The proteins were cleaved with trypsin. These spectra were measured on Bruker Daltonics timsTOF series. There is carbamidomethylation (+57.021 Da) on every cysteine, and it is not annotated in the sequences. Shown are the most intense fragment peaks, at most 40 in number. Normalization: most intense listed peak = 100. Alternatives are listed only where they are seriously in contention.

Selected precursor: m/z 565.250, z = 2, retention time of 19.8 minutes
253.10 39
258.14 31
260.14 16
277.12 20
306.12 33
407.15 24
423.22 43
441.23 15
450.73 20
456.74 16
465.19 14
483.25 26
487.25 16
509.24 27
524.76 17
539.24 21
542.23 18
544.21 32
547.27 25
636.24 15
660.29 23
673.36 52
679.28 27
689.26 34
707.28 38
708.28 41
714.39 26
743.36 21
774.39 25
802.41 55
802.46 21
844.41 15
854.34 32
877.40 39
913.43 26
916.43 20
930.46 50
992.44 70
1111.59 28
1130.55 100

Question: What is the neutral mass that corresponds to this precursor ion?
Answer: Neutral mass = 2 × (m/z − 1.00728) = 1128.485 Da.

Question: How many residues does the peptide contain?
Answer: 9 residues long.

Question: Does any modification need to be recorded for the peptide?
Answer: No modifications to list.

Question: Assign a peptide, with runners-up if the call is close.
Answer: HDAYGYFEK
ID confidence: 0.99

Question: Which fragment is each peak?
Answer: y8 (992.44) | y3 (423.22) | y7 (877.40) | b6 (707.28) | b6-H2O (689.26) | b3-H2O (306.12) | b7 (854.34) | b5 (544.21) | y2-H2O (258.14) | a6 (679.28) | internal-DAYG (407.15)

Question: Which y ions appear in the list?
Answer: y3, y7 and y8.

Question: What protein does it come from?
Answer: High-affinity zinc uptake system protein ZnuA (znuA, P39172, Escherichia coli), residues 207 to 215.

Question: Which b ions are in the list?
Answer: b5, b6 and b7.

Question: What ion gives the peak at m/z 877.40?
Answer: It is y7 at m/z 877.40: the last 7 residues (AYGYFEK), charge 1+.